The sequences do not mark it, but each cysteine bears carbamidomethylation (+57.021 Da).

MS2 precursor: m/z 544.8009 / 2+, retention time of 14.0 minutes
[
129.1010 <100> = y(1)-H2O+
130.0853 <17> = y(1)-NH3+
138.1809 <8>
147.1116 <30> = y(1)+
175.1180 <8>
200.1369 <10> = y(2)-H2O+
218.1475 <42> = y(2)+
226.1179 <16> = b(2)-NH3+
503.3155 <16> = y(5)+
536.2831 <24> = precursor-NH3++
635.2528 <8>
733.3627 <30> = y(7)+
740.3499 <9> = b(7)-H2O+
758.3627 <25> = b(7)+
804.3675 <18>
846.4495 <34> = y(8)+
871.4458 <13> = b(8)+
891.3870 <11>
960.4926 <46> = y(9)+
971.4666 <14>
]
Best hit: KNLDDATIAK
ID confidence: high, 99%
Formula: C46H81N13O17
Cleavages seen: 7 of 9
Observed mass: 1087.587 Da

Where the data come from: The digestion used trypsin. How were the spectra acquired? On Orbitrap Exploris 480, using HCD.